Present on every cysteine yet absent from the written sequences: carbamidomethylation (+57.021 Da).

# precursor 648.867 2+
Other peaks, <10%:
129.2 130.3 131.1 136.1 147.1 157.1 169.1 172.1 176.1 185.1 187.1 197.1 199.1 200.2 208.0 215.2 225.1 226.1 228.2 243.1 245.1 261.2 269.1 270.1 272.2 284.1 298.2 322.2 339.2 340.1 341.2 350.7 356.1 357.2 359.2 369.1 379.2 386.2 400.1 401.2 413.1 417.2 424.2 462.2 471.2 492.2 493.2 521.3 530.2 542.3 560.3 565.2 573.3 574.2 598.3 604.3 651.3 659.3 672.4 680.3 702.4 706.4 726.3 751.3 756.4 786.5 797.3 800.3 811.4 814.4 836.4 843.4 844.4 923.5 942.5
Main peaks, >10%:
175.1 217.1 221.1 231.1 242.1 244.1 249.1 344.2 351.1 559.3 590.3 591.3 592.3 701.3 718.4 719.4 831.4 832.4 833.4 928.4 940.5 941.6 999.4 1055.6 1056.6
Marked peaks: y1 = 175.1; y3 = 401.2; y5 = 559.3; y6 = 672.4; y7 = 786.5; y8 = 843.4; y9 = 940.5; y10 = 1055.6; b2 = 242.1; b3 = 357.2; y1-H2O = 157.1; y5-NH3 = 542.3; y9-NH3 = 923.5; b2-NH3 = 225.1; b3-H2O = 339.2; b3-NH3 = 340.1; y5 isotope = 560.3; y8 isotope = 844.4; y9 isotope = 941.6; y10 isotope = 1056.6
Sequences that fit:
1) IQDPGNLGTIIR (confidence 99%)
Modified residues: none
Molecular formula: C56H97N17O18
Calculated mass: 1295.7197 Da
Intensity explained: 27%
Bonds covered: 8 of 11
Protein: tRNA/rRNA methyltransferase (SpoU) (Tery_3173, Q10ZM4)
Residues: 117-128
Observed mass: 1295.719 Da

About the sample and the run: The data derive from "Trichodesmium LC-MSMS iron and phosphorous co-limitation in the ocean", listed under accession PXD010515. Sample from Trichodesmium erythraeum IMS101. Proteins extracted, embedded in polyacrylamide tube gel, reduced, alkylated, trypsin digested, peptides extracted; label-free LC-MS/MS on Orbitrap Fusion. Conditions of this sample: strain: IMS101. Proteins were proteolysed with trypsin. Instrument = Orbitrap Fusion. MS2 resolution: low (0.5 m/z tolerance).